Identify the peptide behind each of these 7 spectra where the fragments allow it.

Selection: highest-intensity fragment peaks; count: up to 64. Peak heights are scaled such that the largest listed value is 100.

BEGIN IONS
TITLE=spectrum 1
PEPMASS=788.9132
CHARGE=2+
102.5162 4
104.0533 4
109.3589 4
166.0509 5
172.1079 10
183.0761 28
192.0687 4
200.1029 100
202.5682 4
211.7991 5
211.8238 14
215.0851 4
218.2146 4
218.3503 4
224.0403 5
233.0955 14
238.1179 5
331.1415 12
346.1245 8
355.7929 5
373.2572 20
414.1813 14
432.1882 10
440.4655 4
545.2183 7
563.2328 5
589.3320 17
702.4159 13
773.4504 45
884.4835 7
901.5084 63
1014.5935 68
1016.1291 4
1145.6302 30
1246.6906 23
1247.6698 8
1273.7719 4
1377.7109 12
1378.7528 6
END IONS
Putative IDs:
* AQMTMIQAITDALR[Methyl] 80%
* AQMTMIQAITD[Methyl]ALR 5%
The site of the modification is ambiguous.
Marked peaks, taking the likeliest candidate: {"104.05": "immonium M", "172.11": "a2+", "183.08": "b2-NH3+", "200.10": "b2+", "215.09": "int. MT-H2O", "233.10": "int. MT", "331.14": "b3+", "373.26": "y3+", "414.18": "b4-H2O+", "432.19": "b4+", "545.22": "b5-H2O+", "563.23": "b5+", "589.33": "y5+", "702.42": "y6+", "773.45": "y7+", "884.48": "y8-NH3+", "901.51": "y8+", "1014.59": "y9+", "1145.63": "y10+", "1246.69": "y11+", "1377.71": "y12+"}

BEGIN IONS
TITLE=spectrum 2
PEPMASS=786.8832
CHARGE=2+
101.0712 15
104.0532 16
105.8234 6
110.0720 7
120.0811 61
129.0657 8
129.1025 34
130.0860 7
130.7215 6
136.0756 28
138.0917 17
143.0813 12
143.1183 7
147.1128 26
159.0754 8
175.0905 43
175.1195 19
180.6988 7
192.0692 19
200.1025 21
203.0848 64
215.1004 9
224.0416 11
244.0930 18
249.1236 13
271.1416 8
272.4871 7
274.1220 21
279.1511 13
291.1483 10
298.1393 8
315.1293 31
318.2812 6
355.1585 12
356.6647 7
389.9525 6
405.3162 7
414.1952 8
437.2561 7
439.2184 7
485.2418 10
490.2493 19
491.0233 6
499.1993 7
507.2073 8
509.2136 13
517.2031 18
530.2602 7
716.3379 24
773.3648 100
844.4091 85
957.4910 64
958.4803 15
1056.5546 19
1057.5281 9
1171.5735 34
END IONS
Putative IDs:
* MAAQDVLAGPEAE[Methyl]EK 45%
* MAAQDVLAGPEAEE[Methyl]K 45%
* another sequence or form 10%
The site of the modification is ambiguous.
Marked peaks, taking the likeliest candidate: {"101.07": "immonium Q", "104.05": "immonium M", "129.07": "int. AG", "129.10": "y1-H2O+", "130.09": "y1-NH3+", "143.08": "int. AA", "147.11": "y1+", "175.09": "a2+", "200.10": "int. AQ", "203.08": "b2+", "215.10": "int. DV", "244.09": "int. QD", "271.14": "int. AAQ", "274.12": "b3+", "298.14": "int. PEA", "315.13": "int. AQD", "355.16": "int. AGPE", "414.20": "y8-NH3++", "490.25": "y4+", "499.20": "b5-H2O+", "517.20": "b5+", "716.34": "y6+", "773.36": "y7+", "844.41": "y8+", "957.49": "y9+", "1056.55": "y10+", "1171.57": "y11+"}

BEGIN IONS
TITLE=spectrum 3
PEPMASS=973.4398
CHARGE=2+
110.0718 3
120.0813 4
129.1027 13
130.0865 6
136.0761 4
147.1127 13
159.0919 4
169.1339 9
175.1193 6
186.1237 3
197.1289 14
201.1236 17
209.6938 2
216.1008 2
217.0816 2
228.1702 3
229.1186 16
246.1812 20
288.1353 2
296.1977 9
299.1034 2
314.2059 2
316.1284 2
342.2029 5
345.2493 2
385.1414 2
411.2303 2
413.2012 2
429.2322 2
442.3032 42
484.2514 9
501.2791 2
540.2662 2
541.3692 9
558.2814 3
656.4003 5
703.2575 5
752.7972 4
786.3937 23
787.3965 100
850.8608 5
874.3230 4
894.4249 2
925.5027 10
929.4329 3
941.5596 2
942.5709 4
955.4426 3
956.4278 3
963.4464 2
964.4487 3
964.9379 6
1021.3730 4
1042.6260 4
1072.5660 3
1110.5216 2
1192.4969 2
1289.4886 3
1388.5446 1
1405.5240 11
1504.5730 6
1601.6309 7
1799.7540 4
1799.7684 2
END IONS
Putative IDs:
* DLLSEYDFPGDDVPVVK and a calcium ion in place of two protons (+37.947 Da), position not fixed by the fragments 90%
Marked peaks: {"120.08": "immonium F", "129.10": "y1-H2O+", "130.09": "y1-NH3+", "136.08": "immonium Y", "147.11": "y1+", "169.13": "int. VP-CO", "197.13": "int. VP", "201.12": "a2+", "217.08": "int. SE", "228.17": "y2-H2O+", "229.12": "b2+", "246.18": "y2+", "296.20": "int. VPV", "314.21": "a3+", "342.20": "b3+", "345.25": "y3+", "411.23": "b4-H2O+", "429.23": "b4+", "442.30": "y4+", "540.27": "b5-H2O+", "541.37": "y5+", "558.28": "b5+", "656.40": "y6+", "850.86": "y15-NH3++", "874.32": "b7+", "925.50": "y9+", "964.45": "p-H2O++", "964.94": "p-NH3++", "1021.37": "b8+", "1072.57": "y10+", "1405.52": "b12+", "1504.57": "b13+", "1601.63": "b14+", "1799.77": "b16+"}

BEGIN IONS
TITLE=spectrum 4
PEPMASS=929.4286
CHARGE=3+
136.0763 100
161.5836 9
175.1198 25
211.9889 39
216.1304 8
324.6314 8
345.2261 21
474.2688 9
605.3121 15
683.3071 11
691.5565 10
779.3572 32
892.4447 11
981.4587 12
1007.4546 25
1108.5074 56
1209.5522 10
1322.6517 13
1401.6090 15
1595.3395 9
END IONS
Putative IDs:
* LPSFPTPDGTSADDYLTDIC[+71.0371]MEGLR isolated at M+1 90%
Marked peaks: {"136.08": "immonium Y", "175.12": "y1+", "345.23": "y3+", "474.27": "y4+", "605.31": "y5+", "779.36": "y6+", "892.44": "y7+", "1007.45": "y8+", "1108.51": "y9+", "1401.61": "b14+"}

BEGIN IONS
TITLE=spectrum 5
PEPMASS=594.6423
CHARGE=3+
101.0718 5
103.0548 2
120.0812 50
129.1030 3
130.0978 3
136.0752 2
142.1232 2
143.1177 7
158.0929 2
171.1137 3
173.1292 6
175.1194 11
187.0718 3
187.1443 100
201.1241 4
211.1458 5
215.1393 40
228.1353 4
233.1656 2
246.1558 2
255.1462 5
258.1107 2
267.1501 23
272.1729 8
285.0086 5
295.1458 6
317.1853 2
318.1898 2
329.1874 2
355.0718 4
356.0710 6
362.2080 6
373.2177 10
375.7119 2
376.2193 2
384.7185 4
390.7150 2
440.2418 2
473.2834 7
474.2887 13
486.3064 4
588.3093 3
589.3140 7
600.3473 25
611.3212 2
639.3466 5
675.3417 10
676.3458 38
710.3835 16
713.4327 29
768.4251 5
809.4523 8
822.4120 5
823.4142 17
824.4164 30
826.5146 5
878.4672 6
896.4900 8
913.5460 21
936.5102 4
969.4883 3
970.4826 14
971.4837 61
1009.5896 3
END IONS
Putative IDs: no confident match

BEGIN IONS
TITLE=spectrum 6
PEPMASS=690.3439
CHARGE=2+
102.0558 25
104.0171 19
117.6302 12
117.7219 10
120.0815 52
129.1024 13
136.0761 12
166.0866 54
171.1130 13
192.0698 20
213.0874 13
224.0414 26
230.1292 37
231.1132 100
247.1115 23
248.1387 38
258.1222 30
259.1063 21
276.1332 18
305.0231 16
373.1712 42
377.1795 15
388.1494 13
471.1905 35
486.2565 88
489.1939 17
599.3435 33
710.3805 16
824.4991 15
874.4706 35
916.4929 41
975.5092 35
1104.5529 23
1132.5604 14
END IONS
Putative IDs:
* QFETFQILN[Ammonia-loss]EK 75%
* another sequence or form 25%
Marked peaks: {"102.06": "immonium E", "120.08": "immonium F", "129.10": "y1-H2O+", "248.14": "a2+", "258.12": "b2-H2O+", "259.11": "b2-NH3+", "276.13": "b2+", "373.17": "y3+", "377.18": "a3+", "388.15": "b3-NH3+", "486.26": "y4+", "489.19": "b4-NH3+", "599.34": "y5+", "710.38": "y6-NH3+", "874.47": "y7+", "975.51": "y8+", "1104.55": "b9+"}

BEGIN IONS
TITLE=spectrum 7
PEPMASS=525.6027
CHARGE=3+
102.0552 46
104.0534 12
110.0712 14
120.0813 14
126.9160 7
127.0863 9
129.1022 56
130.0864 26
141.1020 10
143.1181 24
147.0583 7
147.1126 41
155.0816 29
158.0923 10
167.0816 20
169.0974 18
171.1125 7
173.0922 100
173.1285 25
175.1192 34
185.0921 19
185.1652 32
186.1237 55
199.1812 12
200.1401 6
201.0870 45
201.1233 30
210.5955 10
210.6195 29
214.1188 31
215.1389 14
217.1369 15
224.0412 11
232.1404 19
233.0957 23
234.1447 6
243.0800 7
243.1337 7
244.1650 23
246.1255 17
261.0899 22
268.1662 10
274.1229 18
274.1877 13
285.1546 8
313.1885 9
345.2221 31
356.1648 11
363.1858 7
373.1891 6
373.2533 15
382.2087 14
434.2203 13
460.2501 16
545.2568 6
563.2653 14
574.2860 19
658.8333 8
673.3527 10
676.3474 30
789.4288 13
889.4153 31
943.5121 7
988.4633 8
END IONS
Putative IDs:
* NVVC[+71.0371]VVSGGNNDIGR isolated at M+1 90%
Marked peaks: {"158.09": "y1-NH3+", "175.12": "y1+", "186.12": "a2+", "214.12": "b2+", "232.14": "y2+", "313.19": "b3+", "345.22": "y3+", "373.19": "y7++", "460.25": "y4+", "574.29": "y5+", "889.42": "y9+", "988.46": "y10+"}

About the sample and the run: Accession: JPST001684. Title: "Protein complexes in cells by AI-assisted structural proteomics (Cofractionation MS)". Taxon: Bacillus subtilis subsp. subtilis str. 168. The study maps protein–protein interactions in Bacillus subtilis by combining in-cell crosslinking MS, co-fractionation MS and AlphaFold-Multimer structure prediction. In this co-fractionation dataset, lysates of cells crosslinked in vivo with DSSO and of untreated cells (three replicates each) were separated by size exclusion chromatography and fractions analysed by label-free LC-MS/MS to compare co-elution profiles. Peptides were generated by digestion with trypsin. The instrument was Q Exactive.